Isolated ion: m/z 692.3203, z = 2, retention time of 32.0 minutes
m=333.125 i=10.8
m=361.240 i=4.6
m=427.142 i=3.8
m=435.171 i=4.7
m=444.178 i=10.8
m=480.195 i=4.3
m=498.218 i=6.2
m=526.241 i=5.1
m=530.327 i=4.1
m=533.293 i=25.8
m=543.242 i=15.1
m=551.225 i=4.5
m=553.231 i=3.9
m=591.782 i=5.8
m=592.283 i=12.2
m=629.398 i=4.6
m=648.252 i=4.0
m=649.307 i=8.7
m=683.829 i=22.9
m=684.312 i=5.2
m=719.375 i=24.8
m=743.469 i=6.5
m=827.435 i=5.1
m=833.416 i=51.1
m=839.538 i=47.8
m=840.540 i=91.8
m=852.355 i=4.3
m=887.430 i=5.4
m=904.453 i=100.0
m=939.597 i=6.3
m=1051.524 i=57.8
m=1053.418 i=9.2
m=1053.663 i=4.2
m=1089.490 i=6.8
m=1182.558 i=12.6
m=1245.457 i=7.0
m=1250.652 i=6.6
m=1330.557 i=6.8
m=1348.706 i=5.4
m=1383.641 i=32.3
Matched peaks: b3 (333.125) | y3 (361.240) | b4 (480.195) | y5 (533.293) | b5 (551.225) | y10^2+ (591.782) | b6-NH3 (648.252) | y6 (719.375) | y7 (833.416) | y8-NH3 (887.430) | y8 (904.453) | y9 (1051.524) | y10 (1182.558) | precursor (1383.641)
Ranked matches:
- SNMFANWGDITK (99%)
Formula: C61H90N16O19S | Monoisotopic mass: 1382.6289 Da | Error: -2.1 ppm | Backbone bonds with an ion: 7 of 11 | Stretches of unproven order: S1-N2, G8-D9, I10-K12
Likely co-fragmented peptide: DVDNVPIVLVGNK (2+, m/z 691.39): y5 (530.327) | b5 (543.242) | y6 (629.398) | y8 (839.538)

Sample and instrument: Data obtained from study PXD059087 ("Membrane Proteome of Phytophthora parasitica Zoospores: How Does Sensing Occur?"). This sample is of Phytophthora nicotianae origin. Sample conditions: material: zoospore flagella membrane fraction; time: zoospore stage; medium: V8 liquid medium, then 2% water agar for 7 days, zoospores released in water; extract: membrane-enriched (Mem-PER), SDS-PAGE gel band in-gel tryptic digest. Enzyme used for proteolysis: trypsin. The instrument in this experiment was timsTOF Pro.